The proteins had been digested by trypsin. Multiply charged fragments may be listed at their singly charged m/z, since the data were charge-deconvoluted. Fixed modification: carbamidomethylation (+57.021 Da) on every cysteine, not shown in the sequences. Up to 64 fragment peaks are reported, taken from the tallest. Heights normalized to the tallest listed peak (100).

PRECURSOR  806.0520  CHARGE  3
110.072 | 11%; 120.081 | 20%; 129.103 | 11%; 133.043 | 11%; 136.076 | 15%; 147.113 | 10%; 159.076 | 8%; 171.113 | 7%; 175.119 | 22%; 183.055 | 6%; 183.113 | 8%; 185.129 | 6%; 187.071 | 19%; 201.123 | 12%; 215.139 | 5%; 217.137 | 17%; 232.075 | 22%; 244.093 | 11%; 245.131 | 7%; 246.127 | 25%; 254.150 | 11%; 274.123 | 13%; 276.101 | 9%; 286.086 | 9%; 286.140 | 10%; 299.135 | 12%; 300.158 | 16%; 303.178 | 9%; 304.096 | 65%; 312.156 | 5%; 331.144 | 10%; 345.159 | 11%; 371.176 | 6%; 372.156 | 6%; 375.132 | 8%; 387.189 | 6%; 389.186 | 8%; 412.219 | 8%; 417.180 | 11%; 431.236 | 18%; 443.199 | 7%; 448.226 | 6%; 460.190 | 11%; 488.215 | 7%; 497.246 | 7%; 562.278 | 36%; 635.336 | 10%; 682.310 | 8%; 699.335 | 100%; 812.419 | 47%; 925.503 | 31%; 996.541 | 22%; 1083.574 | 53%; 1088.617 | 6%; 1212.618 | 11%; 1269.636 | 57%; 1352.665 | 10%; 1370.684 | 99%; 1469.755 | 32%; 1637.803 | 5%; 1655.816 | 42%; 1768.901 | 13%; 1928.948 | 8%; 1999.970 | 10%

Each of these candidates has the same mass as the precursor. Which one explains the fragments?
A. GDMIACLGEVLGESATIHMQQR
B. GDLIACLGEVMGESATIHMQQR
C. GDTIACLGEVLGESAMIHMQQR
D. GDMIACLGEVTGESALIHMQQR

D; GDMIACLGEVTGESALIHMQQR. Per candidate, the matched b and y ions number 15 for A, 7 for B, 7 for C and 20 for D.

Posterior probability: 99%
Peak identities: 110.072 -> imm H, 133.043 -> imm C(cam), 159.076 -> internal TG, 171.113 -> internal LG, 175.119 -> y1, 183.113 -> internal VT-H2O, 185.129 -> internal IA, 187.071 -> internal GE, 201.123 -> internal VT, 217.137 -> internal MI-CO, 232.075 -> internal AC, 245.131 -> internal MI, 246.127 -> internal CL-CO, 274.123 -> internal CL, 276.101 -> a3, 286.086 -> b3-H2O, 286.140 -> internal GEV, 300.158 -> internal LGE, 303.178 -> y2, 304.096 -> b3, 331.144 -> internal CLG, 345.159 -> internal IAC, 387.189 -> internal GEVT, 389.186 -> a4, 417.180 -> b4, 431.236 -> y3, 488.215 -> b5, 562.278 -> y4, 682.310 -> y5-NH3, 699.335 -> y5, 812.419 -> y6, 925.503 -> y7, 996.541 -> y8, 1083.574 -> y9, 1212.618 -> y10, 1269.636 -> y11, 1352.665 -> y12-H2O, 1370.684 -> y12, 1469.755 -> y13, 1637.803 -> y15-H2O, 1655.816 -> y15, 1768.901 -> y16, 1928.948 -> y17, 1999.970 -> y18